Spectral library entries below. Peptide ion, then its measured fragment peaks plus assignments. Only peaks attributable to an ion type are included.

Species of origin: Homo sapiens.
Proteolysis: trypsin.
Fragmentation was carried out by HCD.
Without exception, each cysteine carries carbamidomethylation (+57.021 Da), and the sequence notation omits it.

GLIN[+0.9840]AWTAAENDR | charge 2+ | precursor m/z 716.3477
143.12 54 a(2)
159.09 33 immonium W
171.11 48 b(2)
175.12 56 y(1)
284.20 12 b(3)
300.15 8 internal-IN[+0.9840]A
404.19 10 y(3)
533.23 10 y(4)
604.27 27 y(5)
631.29 11 y(11)++
675.30 46 y(6)
776.35 78 y(7)
962.43 97 y(8)
1033.46 29 y(9)
1148.50 100 y(10)
Posterior probability: 0.99

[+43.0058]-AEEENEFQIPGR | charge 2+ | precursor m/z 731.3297
120.08 28 immonium F
175.12 24 y(1)
183.15 12 internal-IP-CO
211.14 11 internal-IP
241.08 8 internal-EE-H2O
244.09 19 b(2)
259.09 11 internal-EE
312.17 9 y(3)-NH3
329.19 100 y(3)
373.13 11 b(3)
442.28 18 y(4)
484.17 6 b(4)-H2O
502.18 9 b(4)
570.34 13 y(5)
717.40 23 y(6)
745.26 19 b(6)
846.45 10 y(7)
960.49 17 y(8)
1089.53 11 y(9)
Posterior probability: 0.99